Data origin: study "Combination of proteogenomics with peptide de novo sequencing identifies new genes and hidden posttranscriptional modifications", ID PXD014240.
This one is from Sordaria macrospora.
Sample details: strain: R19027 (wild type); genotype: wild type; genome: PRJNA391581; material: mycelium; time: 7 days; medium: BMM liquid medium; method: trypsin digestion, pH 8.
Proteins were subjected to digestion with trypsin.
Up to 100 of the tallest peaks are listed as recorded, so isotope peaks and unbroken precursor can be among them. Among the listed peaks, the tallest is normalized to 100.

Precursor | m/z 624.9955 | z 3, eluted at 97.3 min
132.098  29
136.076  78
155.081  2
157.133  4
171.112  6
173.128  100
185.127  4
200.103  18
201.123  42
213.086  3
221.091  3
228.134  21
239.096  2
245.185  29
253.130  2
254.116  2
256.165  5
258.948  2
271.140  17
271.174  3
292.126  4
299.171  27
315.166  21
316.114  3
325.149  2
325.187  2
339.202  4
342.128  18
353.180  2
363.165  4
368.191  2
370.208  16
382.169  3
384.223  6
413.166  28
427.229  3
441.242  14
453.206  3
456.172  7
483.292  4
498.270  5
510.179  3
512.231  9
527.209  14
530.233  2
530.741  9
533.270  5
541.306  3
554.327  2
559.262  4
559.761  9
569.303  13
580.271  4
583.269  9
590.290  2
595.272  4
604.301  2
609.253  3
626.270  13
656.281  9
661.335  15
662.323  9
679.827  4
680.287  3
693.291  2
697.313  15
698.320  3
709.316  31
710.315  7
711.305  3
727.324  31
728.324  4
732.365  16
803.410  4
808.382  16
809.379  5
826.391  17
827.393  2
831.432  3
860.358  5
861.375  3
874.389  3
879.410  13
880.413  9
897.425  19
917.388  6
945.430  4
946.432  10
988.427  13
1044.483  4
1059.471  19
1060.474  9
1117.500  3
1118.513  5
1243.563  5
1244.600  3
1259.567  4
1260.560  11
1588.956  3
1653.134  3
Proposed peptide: SINPDEAVAYGAAVQAAIL
Estimated probability: 0.99
Modified residues: none
Molecular formula: C83H133N21O28
Calculated mass: 1871.9629 Da
Error: +0.9 ppm
Explained intensity: 64%
Bond coverage: 9 of 18
Protein: Heat shock protein 70 (SMACR_08900, A0A8S8ZGZ7)
Position in protein: 360-378
Protein's organism: Sordaria macrospora
Peptide ends: one end was not made by the enzyme
Assigned peaks:
ion	m/z
immonium Y	136.076
AI-CO internal	157.133
AV internal	171.112
a2+	173.128
AI internal	185.127
QA internal	200.103
b2+	201.123
PD internal	213.086
YG internal	221.091
IN internal	228.134
y2+	245.185
AAI internal	256.165
QAA internal	271.140
AYG internal	292.126
AVQ internal	299.171
b3+	315.166
DEA internal	316.114
INP internal	325.187
PDE internal	342.128
AYGA internal	363.165
AAVQ internal	370.208
QAAI internal	384.223
PDEA internal	413.166
NPDE internal	456.172
PDEAV internal	512.231
PDEAVA internal	583.269
b6+	656.281
b7-H2O+	709.316
b7-H2O+ isotope	710.315
b7+	727.324
b7+ isotope	728.324
b8-H2O+	808.382
b8-H2O+ isotope	809.379
b8+	826.391
b8+ isotope	827.393
b9-H2O+	879.410
b9-H2O+ isotope	880.413
b9+	897.425
b11+	1117.500
b13+	1259.567